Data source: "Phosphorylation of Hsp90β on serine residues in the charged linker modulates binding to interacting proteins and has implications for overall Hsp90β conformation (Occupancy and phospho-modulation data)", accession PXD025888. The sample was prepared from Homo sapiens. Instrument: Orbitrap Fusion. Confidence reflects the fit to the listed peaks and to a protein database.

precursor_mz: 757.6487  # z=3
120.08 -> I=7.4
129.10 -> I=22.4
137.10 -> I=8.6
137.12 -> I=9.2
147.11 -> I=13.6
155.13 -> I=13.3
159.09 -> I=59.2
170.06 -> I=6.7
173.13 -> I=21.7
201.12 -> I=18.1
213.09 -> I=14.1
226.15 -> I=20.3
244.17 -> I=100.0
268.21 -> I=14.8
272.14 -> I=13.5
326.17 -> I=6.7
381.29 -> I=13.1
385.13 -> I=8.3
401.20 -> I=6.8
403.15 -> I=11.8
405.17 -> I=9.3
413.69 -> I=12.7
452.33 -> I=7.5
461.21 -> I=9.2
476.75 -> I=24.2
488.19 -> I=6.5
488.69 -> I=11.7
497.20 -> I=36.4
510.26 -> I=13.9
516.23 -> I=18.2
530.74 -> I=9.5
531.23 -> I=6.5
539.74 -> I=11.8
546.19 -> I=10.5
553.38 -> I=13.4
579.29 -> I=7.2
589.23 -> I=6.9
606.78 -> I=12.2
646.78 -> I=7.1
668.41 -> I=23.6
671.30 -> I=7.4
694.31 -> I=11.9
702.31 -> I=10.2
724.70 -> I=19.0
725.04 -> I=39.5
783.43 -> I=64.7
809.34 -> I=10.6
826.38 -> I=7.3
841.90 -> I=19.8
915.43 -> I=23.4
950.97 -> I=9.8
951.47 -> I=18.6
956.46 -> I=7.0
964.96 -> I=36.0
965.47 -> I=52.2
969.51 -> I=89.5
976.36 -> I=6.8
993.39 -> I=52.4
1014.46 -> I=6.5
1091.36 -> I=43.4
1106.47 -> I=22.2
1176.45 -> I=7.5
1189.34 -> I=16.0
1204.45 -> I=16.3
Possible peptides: {"R[Label:13C(6)15N(4)]GTGQS[Phospho]DDS[Phospho]DIWDDTALIK[Label:13C(6)15N(2)]": "98%"}
Modifications: a heavy SILAC label on R1, phosphorylation on S6, phosphorylation on S9 and a heavy SILAC label on K19 | Formula: C75[13C]12H139N19[15N]6O41P2 | Monoisotopic mass: 2269.9260 Da | Precursor mass error: -0.8 ppm | Backbone bonds with an ion: 10 of 18 | Protein match: Survival motor neuron protein (SMN1, Q16637) | Protein positions: 23-41 | Neutral mass: 2269.924 Da | Residues whose order the peaks leave open: R1-Q5, S6-D10
Fragment assignments: 155.13 y1 +K[Label:13C(6)15N(2)], 268.21 y2 +I, 381.29 y3 +L, 452.33 y4 +A, 553.38 y5 +T, 668.41 y6 +D, 783.43 y7 +D, 969.51 y8 +W, 510.26 b5, 1189.34 b10, 137.12 y1-18, 476.75 y8-17^2, 579.29 b6-98, 694.31 b7-98, 809.34 b8-98, 405.17 b8-98^2, 1091.36 b10-98, 546.19 b10-98^2, 1204.45 b11-98, 401.20 int(DTAL), 403.15 int(DDTA), 159.09 immonium W